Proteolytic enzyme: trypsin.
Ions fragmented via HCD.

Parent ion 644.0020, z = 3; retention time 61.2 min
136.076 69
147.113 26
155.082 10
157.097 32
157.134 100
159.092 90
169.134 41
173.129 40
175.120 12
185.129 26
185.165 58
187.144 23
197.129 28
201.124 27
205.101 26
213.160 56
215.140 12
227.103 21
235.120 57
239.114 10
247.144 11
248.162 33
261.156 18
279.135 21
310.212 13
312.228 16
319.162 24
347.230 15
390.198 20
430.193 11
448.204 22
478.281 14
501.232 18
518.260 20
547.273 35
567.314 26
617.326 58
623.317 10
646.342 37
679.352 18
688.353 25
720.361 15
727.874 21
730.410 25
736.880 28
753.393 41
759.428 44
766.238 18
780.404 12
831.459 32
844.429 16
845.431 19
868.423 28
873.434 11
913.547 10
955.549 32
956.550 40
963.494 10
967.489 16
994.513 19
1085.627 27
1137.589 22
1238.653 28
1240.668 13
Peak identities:
- 147.11: y1 +K
- 248.16: y2 +T
- 347.23: y3 +V
- 567.31: y5 +GY
- 753.39: y6 +W
- 868.42: y7 +D
- 967.49: y8 +V
- 1137.59: y10 +GI
- 1238.65: y11 +T
- 688.35: y12²⁺ +H
- 736.88: y13²⁺ +P
- 780.40: y14²⁺ +S
- 873.43: y15²⁺ +W
- 185.13: b2 +AL
- 963.49: b9
- 679.35: y12-H2O²⁺
- 727.87: y13-H2O²⁺
- 157.13: a2
- 136.08: imm. Y
- 159.09: imm. W
Hits:
  ALWSPHTGIVDWGYVTK (0.99)
Mods: none
Molecular formula: C92H132N22O24
Error: +2.9 ppm
Intensity explained: 37%
Bond coverage: 13 of 16